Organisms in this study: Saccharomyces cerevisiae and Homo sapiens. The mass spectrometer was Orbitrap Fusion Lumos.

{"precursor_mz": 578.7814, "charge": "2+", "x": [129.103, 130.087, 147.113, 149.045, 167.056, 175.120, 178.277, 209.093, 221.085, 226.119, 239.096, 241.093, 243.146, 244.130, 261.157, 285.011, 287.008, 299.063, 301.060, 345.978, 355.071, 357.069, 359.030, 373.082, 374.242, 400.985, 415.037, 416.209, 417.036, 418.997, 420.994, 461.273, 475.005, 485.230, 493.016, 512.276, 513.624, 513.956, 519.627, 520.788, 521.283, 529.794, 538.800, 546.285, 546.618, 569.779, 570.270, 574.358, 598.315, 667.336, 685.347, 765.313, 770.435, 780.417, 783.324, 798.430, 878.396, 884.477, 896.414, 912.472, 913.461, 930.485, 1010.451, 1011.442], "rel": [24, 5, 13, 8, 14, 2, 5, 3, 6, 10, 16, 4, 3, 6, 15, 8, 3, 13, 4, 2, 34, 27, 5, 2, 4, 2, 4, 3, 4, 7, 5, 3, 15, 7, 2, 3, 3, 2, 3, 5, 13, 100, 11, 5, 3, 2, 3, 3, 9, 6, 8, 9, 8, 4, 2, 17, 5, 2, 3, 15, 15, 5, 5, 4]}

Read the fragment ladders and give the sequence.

For the precursor at m/z 578.7814 in charge state 2+, the neutral mass is 1155.548 Da.

y series, read from the C-terminus, beginning at water plus a proton (19.018):
y1 147.113: +128.095 = K
y2 261.157: +114.044 = N
y3 374.242: +113.085 = L/I
y4 461.273: +87.031 = S
y5 574.358: +113.085 = L/I
Spacing between the final y ion and MH+: 582.20 = an unresolved gap

Reading the b ions from the N-terminus, with a proton (1.007) as the start:
b? 416.209: +415.202 = an unresolved gap
b? 783.324: +367.115 = an unresolved gap
b? 896.414: +113.090 = L/I
b? 1010.451: +114.037 = N
From the last b ion up to MH+ less water: 128.09 = K

Joining the ladders at b 416.209 and y 574.358: 167.00 = S(+79.97)

These steps get as far as [415.202 Da]S[Phospho]LSLNK, leaving the gaps open. Read L as L or I.

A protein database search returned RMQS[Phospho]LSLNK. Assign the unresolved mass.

- RMQ: calculated 415.200, observed 415.202
Whole peptide: calculated 1155.547 Da, measured 1155.548.

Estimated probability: 99%
Marked peaks:
  529.794 precursor-H3PO4^2+
  129.103 y1-H2O
  798.430 b7-H3PO4
  912.472 b8-H3PO4
  913.461 b8-H3PO4 isotope
  261.157 y2
  147.113 y1
  598.315 b5-H3PO4
  765.313 b6-H2O
  685.347 b6-H3PO4
  485.230 b4-H3PO4
  244.130 y2-NH3
  878.396 b7-H2O
  130.087 y1-NH3
  1010.451 b8
  374.242 y3
  1011.442 b8 isotope
  416.209 b3
  574.358 y5
  570.270 precursor-NH3^2+
  461.273 y4
  896.414 b7
  243.146 y2-H2O
  783.324 b6
  569.779 precursor-H2O^2+